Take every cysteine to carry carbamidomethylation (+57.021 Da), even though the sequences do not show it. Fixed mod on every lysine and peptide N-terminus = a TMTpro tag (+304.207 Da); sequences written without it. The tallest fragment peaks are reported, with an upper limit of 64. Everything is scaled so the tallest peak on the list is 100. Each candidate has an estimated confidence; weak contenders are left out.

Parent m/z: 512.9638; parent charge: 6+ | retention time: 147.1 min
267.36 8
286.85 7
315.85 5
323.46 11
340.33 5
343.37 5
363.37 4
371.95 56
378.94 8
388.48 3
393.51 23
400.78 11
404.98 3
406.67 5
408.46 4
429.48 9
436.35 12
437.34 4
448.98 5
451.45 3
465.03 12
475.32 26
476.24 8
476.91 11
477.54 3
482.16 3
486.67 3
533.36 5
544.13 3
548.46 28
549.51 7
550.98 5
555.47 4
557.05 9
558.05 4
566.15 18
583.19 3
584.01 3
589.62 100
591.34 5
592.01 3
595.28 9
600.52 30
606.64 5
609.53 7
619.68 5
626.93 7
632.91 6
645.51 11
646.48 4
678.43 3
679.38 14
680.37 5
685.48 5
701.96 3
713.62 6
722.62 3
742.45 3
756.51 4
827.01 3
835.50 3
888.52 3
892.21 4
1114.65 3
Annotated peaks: y_9 2+ at 589.62; y_4 2+ at 371.95; y_2 at 548.46; b_2 at 475.32; b_9 2+ at 566.15; y_3 2+ at 323.46; y_6 2+ at 476.91; y_3 at 645.51; b_6 2+ at 429.48; b_5 2+ at 378.94; b_2 13C at 476.24; y_2 13C at 549.51; b_4 at 685.48; b_15 2+ at 892.21; b_5 at 756.51; y_3 13C at 646.48; y_4 at 742.45; y_1 at 451.45; b_12 2+ at 722.62; b_14 2+ at 835.50
Best hit: GIPLATGDTSPEPELLPGAPLPPPK
Est. probability: 0.90
Formula: C129[13C]14H232N28[15N]4O41; Mass error: -0.4 ppm; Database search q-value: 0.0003; Source protein: Eukaryotic translation initiation factor 3 subunit G (EIF3G, O75821); Location: 33-57; Protein's organism: Homo sapiens; Precursor neutral mass: 3071.739 Da; Residues whose order the peaks leave open: G1-I2, P3-L4, G7-T9, S10-E12, P13-E14, P17-A19, P20-L21

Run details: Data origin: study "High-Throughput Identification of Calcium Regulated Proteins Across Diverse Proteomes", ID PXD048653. The material is from Homo sapiens. Recorded for this sample: strain: HEK293T; material: cell lysate, soluble fraction after heating; treatment: thermal gradient 42-62 °C (PISA); fraction: 3. Digestion was done with trypsin. For these measurements the instrument was Orbitrap Eclipse and fragmentation was done by CID. Fragment tolerance: 0.5 m/z.